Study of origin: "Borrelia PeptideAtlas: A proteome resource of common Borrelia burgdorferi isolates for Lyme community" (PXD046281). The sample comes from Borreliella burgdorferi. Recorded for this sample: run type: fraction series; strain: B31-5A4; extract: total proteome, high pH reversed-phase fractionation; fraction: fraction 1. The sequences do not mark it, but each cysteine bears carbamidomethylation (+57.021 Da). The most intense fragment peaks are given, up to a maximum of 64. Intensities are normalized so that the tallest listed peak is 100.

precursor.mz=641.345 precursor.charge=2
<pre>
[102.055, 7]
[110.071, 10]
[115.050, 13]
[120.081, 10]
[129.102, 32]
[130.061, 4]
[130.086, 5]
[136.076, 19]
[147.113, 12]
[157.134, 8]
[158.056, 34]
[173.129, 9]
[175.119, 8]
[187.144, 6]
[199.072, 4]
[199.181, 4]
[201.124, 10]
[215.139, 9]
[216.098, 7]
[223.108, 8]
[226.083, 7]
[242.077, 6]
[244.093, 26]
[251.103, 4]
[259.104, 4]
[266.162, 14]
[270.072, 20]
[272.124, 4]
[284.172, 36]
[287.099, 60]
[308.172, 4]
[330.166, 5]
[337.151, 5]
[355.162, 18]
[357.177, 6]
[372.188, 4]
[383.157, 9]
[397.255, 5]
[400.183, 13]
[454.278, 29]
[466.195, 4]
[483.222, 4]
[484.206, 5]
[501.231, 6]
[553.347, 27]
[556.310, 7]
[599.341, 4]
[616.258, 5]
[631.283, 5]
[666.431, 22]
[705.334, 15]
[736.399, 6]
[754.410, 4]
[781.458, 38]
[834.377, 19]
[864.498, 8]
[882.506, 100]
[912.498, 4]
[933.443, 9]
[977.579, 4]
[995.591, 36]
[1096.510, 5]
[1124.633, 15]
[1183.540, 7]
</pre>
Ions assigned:
  147.11 y(1)
  284.17 y(2)
  397.26 y(3)
  454.28 y(4)
  553.35 y(5)
  666.43 y(6)
  781.46 y(7)
  882.51 y(8)
  995.59 y(9)
  1124.63 y(10)
  129.10 y(1)-H2O
  130.09 y(1)-NH3
  266.16 y(2)-H2O
  864.50 y(8)-H2O
  977.58 y(9)-H2O
  187.14 int LT-CO
  215.14 int LT
  308.17 int GLH
  330.17 int LTD
  102.06 Imm-E
  110.07 Imm-H
Candidates:
  (+42.01)-N(+0.98)ELTDIVGLHK | probable
Elemental formula: C56H92N14O20
Share of listed intensity explained: 50%
Bonds covered: 10 of 10
Measured neutral mass: 1280.675 Da
Residues whose order the peaks leave open: none